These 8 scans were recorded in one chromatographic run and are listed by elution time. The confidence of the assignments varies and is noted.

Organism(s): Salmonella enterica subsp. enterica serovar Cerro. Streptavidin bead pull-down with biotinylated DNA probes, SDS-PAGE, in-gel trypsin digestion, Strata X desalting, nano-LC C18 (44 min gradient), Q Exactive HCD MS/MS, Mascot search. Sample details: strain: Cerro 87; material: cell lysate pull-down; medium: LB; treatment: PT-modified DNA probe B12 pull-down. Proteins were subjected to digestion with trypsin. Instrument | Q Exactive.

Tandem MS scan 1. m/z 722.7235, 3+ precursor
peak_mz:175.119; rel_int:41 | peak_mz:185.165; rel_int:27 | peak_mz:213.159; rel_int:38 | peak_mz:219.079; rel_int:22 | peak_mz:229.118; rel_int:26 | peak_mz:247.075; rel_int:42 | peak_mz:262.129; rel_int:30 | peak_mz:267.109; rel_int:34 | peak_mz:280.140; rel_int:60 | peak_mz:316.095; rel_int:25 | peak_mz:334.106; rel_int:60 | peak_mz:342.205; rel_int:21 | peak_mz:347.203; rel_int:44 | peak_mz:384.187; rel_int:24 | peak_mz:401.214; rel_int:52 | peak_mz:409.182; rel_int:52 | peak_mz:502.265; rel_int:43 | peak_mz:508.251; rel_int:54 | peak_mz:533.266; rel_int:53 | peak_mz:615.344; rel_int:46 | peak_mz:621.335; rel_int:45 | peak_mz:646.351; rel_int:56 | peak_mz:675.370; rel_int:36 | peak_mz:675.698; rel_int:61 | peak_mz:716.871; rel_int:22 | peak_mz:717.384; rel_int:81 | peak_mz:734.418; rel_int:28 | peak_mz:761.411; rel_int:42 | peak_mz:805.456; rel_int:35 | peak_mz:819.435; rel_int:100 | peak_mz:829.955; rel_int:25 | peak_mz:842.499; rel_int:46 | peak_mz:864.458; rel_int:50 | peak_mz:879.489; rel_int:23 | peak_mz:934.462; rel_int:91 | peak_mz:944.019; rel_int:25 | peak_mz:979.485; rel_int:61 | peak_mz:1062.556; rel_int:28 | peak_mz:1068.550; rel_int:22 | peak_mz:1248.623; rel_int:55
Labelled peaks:
- 175.119: y1
- 401.214: y3
- 502.265: y4
- 615.344: y5
- 819.435: y7
- 934.462: y8
- 1062.556: y9
- 1248.623: y11
- 716.871: y13 2+
- 829.955: y15 2+
- 879.489: y16 2+
- 944.019: y17 2+
- 280.140: b3
- 409.182: b4
- 508.251: b5
- 621.335: b6
- 734.418: b7
- 805.456: b8
- 384.187: y3-NH3
- 262.129: b3-H2O
- 185.165: int. VL-CO
- 213.159: int. VL
- 229.118: int. EV
- 267.109: int. HE
- 342.205: int. EVL
Leading candidate: AAHEVLLALGEKDGFITPER
Certainty: secure, 99%
PTMs: none
Error: +0.3 ppm
Explained intensity: 59%
Backbone bonds with an ion: 14 of 19
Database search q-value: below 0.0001
Order not shown by the fragments: A1-H3, G10-E11, G14-F15, P18-E19

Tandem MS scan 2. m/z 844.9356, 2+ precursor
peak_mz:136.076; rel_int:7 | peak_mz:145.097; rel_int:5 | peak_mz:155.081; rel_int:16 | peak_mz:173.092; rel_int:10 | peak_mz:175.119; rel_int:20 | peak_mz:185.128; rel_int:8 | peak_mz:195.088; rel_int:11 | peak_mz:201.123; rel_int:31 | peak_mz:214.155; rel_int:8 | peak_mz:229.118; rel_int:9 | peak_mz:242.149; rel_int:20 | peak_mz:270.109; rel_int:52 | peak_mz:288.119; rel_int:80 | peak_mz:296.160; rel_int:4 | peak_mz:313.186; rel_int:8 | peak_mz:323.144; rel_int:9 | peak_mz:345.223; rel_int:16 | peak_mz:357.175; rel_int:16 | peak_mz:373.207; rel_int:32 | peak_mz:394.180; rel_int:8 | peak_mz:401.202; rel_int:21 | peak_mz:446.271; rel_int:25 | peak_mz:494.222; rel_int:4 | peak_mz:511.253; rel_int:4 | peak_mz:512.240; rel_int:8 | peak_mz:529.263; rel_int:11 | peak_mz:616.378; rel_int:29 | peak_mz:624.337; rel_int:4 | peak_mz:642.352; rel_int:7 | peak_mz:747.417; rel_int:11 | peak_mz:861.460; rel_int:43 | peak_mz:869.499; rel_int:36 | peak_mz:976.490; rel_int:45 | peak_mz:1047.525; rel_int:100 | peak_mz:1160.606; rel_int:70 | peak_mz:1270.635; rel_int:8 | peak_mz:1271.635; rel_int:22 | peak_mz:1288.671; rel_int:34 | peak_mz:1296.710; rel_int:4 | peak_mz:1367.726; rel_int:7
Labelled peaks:
- 175.119: y1
- 345.223: y3
- 446.271: y4
- 616.378: y6
- 747.417: y7
- 861.460: y8
- 976.490: y9
- 1047.525: y10
- 1160.606: y11
- 1288.671: y12
- 173.092: b2
- 288.119: b3
- 401.202: b4
- 529.263: b5
- 642.352: b6
- 1271.635: y12-NH3
- 155.081: b2-H2O
- 270.109: b3-H2O
- 511.253: b5-H2O
- 512.240: b5-NH3
- 624.337: b6-H2O
- 145.097: a2
- 373.207: a4
- 185.128: int. LA
- 201.123: int. DI-CO
- 214.155: int. IQ-CO
- 229.118: int. DI
- 242.149: int. IQ
- 313.186: int. QLA
- 357.175: int. DIQ
Leading candidate: ATDIQLADNMGITGLR
Certainty: secure, 99%
PTMs: none
Error: +0.2 ppm
Explained intensity: 89%
Backbone bonds with an ion: 12 of 15
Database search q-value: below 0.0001
Order not shown by the fragments: A1-T2, G11-I12, G14-L15

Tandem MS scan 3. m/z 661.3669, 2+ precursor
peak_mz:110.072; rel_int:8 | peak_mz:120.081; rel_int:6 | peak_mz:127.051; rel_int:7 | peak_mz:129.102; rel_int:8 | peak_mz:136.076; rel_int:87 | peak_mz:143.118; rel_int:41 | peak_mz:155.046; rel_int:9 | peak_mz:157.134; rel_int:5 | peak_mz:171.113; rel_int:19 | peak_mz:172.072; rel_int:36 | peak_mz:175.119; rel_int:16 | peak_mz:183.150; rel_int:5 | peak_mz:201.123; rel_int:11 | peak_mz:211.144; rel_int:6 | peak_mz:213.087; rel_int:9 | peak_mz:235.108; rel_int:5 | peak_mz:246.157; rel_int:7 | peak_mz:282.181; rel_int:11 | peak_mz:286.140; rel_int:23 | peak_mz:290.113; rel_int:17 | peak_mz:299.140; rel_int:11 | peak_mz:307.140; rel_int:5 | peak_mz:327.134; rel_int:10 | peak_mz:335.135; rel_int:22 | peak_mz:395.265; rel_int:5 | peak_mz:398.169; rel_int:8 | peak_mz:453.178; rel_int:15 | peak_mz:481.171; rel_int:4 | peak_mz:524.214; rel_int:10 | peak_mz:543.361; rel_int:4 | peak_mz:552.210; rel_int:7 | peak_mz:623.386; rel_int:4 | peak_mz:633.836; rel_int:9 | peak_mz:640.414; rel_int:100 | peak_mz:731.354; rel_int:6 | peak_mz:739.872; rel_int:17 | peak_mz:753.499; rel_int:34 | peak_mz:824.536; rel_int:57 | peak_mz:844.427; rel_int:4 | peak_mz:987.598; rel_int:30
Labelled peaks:
- 175.119: y1
- 246.157: y2
- 543.361: y5
- 640.414: y6
- 753.499: y7
- 824.536: y8
- 987.598: y9
- 172.072: b2
- 335.135: b3
- 623.386: y6-NH3
- 155.046: b2-NH3
- 481.171: b4-NH3
- 552.210: b5-NH3
- 307.140: a3
- 183.150: int. LP-CO
- 211.144: int. LP
- 235.108: int. YA
- 282.181: int. ALP
- 299.140: int. YY-CO
- 327.134: int. YY
- 395.265: int. ALPL
- 398.169: int. YYA
- 136.076: imm. Y
Leading candidate: GNYYALPLAIAR
Certainty: secure, 99%
PTMs: none
Error: +0.2 ppm
Explained intensity: 69%
Backbone bonds with an ion: 8 of 11
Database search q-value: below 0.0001
Order not shown by the fragments: G1-N2, L8-I10

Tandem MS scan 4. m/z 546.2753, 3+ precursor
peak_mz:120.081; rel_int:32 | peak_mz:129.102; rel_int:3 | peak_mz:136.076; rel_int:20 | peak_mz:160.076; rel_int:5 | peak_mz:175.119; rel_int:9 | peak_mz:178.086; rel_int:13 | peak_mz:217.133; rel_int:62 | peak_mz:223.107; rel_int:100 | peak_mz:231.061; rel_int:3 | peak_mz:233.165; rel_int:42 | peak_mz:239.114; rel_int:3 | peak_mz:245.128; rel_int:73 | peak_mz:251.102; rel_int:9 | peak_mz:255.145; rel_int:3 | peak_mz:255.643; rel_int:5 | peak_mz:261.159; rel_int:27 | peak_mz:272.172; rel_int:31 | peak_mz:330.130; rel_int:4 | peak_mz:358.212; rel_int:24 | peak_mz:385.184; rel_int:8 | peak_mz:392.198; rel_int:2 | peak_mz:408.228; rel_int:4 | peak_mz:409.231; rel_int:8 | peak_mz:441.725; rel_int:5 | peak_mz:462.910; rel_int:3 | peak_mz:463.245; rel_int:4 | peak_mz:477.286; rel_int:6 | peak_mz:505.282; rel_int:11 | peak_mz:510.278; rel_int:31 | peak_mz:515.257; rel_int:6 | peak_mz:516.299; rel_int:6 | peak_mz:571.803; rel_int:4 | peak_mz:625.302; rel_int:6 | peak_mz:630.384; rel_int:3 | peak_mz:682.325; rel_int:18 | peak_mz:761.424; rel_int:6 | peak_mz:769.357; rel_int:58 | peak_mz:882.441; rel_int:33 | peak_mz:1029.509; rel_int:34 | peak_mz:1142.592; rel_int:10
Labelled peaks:
- 175.119: y1
- 272.172: y2
- 409.231: y3
- 510.278: y4
- 255.643: y4 2+
- 625.302: y5
- 682.325: y6
- 769.357: y7
- 385.184: y7 2+
- 882.441: y8
- 441.725: y8 2+
- 1029.509: y9
- 515.257: y9 2+
- 1142.592: y10
- 571.803: y10 2+
- 462.910: y12 3+
- 251.102: b2
- 255.145: y2-NH3
- 223.107: a2
- 217.133: int. PF-CO
- 233.165: int. FI-CO
- 239.114: int. TH
- 245.128: int. PF
- 261.159: int. FI
- 358.212: int. PFI
- 408.228: int. FIF
- 505.282: int. PFIF
- 120.081: imm. F
- 136.076: imm. Y
- 463.245: y12 3+ 13C
Leading candidate: SYPFIFLSGDTHPR
Certainty: secure, 99%
PTMs: none
Error: -0.3 ppm
Explained intensity: 93%
Backbone bonds with an ion: 11 of 13
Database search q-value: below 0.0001
Order not shown by the fragments: S1-Y2, P3-F4

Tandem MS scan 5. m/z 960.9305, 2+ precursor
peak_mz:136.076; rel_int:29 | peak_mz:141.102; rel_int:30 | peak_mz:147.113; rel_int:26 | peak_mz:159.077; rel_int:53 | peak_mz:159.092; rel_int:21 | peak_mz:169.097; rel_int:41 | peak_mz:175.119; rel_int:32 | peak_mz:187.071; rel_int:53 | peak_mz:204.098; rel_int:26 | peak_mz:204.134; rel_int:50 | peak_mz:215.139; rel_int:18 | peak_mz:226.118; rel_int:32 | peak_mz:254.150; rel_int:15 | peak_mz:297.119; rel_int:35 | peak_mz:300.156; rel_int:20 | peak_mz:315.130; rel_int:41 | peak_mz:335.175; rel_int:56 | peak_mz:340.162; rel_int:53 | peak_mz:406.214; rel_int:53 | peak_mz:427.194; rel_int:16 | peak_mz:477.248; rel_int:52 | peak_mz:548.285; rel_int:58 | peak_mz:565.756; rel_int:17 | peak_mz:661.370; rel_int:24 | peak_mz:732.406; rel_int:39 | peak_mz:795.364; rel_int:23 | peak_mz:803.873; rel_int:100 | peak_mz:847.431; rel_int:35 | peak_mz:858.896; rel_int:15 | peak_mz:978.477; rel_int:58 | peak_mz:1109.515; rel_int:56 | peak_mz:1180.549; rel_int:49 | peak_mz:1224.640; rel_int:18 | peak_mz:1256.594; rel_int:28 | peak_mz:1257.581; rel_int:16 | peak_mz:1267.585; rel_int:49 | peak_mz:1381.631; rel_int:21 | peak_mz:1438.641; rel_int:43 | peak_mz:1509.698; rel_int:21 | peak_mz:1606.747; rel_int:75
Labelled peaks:
- 147.113: y1
- 204.134: y2
- 335.175: y3
- 406.214: y4
- 477.248: y5
- 548.285: y6
- 661.370: y7
- 732.406: y8
- 847.431: y9
- 978.477: y10
- 1109.515: y11
- 1180.549: y12
- 1267.585: y13
- 1381.631: y14
- 1438.641: y15
- 1509.698: y16
- 1606.747: y17
- 803.873: y17 2+
- 187.071: b2
- 315.130: b3
- 795.364: y17-NH3 2+
- 858.896: y18-H2O 2+
- 297.119: b3-H2O
- 159.077: a2
- 141.102: int. PA-CO
- 169.097: int. PA
- 226.118: int. QP
- 300.156: int. DAL
- 340.162: int. PAGN
- 427.194: int. PAGNS
Leading candidate: DAQPAGNSAMMDALAAAMGK
Certainty: secure, 99%
PTMs: none
Error: -3.9 ppm
Explained intensity: 85%
Backbone bonds with an ion: 18 of 19
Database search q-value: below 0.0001
Order not shown by the fragments: D1-A2

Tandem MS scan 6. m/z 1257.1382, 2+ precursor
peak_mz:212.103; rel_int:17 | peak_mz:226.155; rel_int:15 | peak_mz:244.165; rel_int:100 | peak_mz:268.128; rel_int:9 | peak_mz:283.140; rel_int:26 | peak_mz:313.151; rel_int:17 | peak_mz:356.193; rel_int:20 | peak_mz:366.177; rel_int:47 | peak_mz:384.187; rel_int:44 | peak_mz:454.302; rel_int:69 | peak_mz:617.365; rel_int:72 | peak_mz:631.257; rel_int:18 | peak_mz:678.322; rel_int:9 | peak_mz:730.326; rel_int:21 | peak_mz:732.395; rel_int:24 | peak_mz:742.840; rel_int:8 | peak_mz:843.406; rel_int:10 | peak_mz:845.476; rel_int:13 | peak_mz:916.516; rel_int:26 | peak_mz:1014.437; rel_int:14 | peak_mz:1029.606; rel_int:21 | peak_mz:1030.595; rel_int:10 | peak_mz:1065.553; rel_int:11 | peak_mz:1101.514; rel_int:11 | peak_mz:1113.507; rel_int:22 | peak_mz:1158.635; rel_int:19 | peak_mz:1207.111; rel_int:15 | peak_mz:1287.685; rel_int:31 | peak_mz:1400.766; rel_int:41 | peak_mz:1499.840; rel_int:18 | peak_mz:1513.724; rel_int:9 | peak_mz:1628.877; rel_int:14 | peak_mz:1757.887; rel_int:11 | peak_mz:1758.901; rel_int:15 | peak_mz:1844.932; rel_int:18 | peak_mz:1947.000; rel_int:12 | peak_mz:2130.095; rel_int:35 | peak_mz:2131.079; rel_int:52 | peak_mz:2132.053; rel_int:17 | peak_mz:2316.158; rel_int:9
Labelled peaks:
- 244.165: y2
- 454.302: y4
- 617.365: y5
- 732.395: y6
- 845.476: y7
- 916.516: y8
- 1029.606: y9
- 1158.635: y10
- 1287.685: y11
- 1400.766: y12
- 1499.840: y13
- 1628.877: y14
- 2130.095: y19
- 1065.553: y19 2+
- 313.151: b4
- 384.187: b5
- 1014.437: b11
- 1113.507: b12
- 226.155: y2-H2O
- 366.177: b5-H2O
- 356.193: a5
- 212.103: int. PGG
- 283.140: int. PGGA
- 631.257: int. PSTSEE
Leading candidate: TPGGAPSTSEEVLEELALDYPLPK
Certainty: secure, 99%
PTMs: none
Error: +1.3 ppm
Explained intensity: 76%
Backbone bonds with an ion: 14 of 23
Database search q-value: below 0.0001
Order not shown by the fragments: T1-G4, P6-E10, P21-L22, P23-K24

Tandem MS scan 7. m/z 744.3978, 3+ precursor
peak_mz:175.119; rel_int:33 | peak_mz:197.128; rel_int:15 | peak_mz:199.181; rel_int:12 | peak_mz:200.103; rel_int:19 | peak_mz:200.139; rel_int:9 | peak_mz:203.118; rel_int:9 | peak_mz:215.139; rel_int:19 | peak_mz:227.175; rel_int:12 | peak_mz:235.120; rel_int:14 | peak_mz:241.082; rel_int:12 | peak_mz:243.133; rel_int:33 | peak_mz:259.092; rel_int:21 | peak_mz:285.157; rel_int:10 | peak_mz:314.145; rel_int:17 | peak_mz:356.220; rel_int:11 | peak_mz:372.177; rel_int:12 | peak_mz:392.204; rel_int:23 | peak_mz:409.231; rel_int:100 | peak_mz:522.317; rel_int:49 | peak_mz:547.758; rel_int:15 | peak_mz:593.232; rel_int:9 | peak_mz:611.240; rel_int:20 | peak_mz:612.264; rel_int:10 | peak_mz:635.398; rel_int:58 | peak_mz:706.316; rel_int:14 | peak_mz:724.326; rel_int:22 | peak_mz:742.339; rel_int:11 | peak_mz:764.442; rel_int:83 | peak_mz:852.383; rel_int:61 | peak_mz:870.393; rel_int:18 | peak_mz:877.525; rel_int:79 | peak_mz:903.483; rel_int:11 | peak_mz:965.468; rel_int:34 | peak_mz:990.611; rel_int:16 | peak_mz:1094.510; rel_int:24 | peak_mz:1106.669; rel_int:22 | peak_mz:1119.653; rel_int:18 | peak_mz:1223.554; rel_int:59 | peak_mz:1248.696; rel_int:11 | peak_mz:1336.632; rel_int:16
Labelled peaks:
- 200.103: b2
- 314.145: b3
Leading candidate: AQNIPVLSYLANHFASLSGTK
Certainty: uncertain, 60%

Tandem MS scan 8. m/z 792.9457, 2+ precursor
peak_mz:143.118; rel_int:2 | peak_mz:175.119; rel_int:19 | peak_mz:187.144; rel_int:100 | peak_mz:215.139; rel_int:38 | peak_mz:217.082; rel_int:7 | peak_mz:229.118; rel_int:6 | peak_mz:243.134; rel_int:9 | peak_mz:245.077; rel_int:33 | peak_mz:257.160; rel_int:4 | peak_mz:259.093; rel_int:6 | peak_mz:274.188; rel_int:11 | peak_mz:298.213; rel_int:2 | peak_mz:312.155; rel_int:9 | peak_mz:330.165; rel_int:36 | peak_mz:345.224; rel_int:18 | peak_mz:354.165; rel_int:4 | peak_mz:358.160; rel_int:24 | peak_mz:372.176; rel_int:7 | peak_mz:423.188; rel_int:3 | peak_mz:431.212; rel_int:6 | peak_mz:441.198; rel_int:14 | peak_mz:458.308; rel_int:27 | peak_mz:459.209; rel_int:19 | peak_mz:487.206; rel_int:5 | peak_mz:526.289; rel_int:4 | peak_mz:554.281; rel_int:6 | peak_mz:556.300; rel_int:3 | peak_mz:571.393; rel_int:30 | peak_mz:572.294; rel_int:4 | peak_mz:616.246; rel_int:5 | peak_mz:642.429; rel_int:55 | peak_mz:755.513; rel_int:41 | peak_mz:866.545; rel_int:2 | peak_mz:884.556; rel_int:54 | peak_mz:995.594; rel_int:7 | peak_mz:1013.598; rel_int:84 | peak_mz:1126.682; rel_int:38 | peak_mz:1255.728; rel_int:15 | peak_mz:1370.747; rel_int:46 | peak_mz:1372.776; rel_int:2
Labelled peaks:
- 175.119: y1
- 274.188: y2
- 345.224: y3
- 458.308: y4
- 571.393: y5
- 642.429: y6
- 755.513: y7
- 884.556: y8
- 1013.598: y9
- 1126.682: y10
- 1255.728: y11
- 1370.747: y12
- 215.139: b2
- 330.165: b3
- 459.209: b4
- 572.294: b5
- 257.160: y2-NH3
- 866.545: y8-H2O
- 995.594: y9-H2O
- 312.155: b3-H2O
- 441.198: b4-H2O
- 554.281: b5-H2O
- 187.144: a2
- 431.212: a4
- 217.082: int. DE-CO
- 229.118: int. LD
- 243.134: int. EL
- 245.077: int. DE
- 259.093: int. EE
- 298.213: int. LAI
- 354.165: int. ELE-H2O
- 358.160: int. LDE
- 372.176: int. ELE
- 487.206: int. DELE
Leading candidate: TLDELEELAILAVR
Certainty: secure, 99%
PTMs: none
Error: -0.1 ppm
Explained intensity: 98%
Backbone bonds with an ion: 12 of 13
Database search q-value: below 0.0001
Order not shown by the fragments: T1-L2